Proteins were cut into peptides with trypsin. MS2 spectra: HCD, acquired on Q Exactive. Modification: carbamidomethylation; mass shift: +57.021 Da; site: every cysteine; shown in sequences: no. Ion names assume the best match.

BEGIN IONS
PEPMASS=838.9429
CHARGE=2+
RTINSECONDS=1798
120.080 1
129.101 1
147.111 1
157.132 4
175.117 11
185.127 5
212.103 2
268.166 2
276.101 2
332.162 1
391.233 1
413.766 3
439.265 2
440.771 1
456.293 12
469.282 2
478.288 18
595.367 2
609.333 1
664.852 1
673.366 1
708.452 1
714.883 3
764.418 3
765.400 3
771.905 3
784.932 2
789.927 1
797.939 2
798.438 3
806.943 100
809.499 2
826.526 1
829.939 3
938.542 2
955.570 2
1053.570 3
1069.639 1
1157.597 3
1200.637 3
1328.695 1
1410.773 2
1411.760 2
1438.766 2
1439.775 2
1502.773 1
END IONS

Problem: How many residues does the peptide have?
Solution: Residues: 14.

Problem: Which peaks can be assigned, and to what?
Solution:
y1 175.117
y4 456.293
y7 826.526
y7++ 413.766
y8 955.570
y8++ 478.288
y10++ 609.333
y11++ 673.366
b2 185.127
b3 332.162
b13 1502.773
y4-NH3 439.265
y5-NH3 595.367
y6-NH3 708.452
y7-NH3 809.499
y8-NH3 938.542
y8-H2O++ 469.282
y9-NH3 1053.570
y10-NH3 1200.637
y11-NH3 1328.695
y11-NH3++ 664.852
b3-CH4SO 268.166
b10-CH4SO 1157.597
b13-CH4SO 1438.766
a2 157.132
precursor-CH4SO++ 806.943
precursor-H2O++ 829.939
Imm-F 120.080
b13-CH4SO isotope 1439.775

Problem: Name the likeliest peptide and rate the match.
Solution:
1) ALM[Oxidation]QFDETLRPALR (prob. 99%)

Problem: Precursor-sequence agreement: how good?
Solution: Compared with the calculated m/z (838.9431), the error amounts to -0.2 ppm.

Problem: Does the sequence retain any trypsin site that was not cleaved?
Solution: Count: 0.

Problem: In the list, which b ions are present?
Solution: b2, b3 and b13.

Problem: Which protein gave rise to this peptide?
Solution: Small ribosomal subunit protein uS9 (rpsI, B6ELJ4), residues 86 to 99.